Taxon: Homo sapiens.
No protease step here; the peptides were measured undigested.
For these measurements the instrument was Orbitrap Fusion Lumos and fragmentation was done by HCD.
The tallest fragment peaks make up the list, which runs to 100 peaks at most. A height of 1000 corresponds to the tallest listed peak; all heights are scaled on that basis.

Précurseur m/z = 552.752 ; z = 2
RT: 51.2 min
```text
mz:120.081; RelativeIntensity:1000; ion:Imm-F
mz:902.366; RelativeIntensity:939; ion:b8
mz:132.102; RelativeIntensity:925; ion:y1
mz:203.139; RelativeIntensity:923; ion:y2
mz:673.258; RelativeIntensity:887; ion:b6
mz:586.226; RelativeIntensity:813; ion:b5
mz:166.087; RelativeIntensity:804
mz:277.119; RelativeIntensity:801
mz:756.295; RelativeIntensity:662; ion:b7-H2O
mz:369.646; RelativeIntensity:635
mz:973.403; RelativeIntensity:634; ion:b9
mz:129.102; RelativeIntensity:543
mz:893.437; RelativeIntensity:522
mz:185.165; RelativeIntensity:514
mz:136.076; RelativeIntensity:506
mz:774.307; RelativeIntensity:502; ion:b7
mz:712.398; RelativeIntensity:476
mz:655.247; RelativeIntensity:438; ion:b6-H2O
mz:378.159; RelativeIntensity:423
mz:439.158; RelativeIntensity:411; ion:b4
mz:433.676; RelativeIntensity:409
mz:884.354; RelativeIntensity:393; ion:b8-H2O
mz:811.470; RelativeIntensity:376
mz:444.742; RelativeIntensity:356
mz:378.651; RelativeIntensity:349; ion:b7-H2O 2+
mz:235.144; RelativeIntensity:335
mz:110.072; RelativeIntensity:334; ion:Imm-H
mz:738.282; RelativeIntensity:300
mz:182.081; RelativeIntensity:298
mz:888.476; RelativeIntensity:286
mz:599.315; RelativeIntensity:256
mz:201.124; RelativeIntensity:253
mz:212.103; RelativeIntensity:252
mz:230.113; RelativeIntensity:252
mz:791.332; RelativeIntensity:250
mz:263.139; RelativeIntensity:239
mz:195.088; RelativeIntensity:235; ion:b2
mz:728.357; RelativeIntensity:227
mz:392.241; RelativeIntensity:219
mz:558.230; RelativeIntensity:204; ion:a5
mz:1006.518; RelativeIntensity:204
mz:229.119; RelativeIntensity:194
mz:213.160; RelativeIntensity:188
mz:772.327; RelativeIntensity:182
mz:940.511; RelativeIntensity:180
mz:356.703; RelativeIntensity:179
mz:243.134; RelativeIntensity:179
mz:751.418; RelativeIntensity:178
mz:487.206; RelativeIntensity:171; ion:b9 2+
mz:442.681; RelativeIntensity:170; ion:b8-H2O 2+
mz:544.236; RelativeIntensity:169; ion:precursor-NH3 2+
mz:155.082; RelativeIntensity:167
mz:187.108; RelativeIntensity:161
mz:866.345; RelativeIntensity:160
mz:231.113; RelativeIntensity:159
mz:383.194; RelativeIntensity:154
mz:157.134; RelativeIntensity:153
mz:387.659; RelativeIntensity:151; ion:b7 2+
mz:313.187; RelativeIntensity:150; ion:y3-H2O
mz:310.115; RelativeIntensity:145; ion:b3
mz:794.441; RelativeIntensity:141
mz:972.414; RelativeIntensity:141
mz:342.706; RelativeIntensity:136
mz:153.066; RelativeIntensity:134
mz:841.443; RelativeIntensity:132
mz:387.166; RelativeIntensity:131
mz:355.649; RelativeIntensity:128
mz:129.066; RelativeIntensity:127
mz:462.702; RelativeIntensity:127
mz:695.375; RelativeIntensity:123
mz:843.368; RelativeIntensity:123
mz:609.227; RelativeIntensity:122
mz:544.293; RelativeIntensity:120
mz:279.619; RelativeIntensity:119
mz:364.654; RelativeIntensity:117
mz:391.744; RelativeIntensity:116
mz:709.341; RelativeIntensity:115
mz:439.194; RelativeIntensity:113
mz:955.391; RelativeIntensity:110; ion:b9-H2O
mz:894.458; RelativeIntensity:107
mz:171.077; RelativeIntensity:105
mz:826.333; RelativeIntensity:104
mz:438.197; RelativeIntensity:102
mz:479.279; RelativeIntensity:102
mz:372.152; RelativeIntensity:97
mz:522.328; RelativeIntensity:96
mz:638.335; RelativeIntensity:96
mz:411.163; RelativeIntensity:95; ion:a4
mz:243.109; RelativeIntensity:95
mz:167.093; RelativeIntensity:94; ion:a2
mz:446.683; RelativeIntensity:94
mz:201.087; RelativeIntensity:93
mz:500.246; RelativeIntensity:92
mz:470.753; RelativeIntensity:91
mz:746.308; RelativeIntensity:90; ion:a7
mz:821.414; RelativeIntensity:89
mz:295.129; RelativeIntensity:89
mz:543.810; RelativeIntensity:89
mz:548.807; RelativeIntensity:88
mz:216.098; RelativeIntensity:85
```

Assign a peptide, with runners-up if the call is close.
{"GHDEFSTQAL": "secure, 99%"}

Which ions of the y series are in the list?
y1 and y2.

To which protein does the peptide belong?
Spectrin beta chain, non-erythrocytic 2 (SPTBN2, O15020), residues 776 to 785.

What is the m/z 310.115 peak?
The ion at m/z 310.115 is b3, corresponding to the first 3 residues (GHD), charge 1+.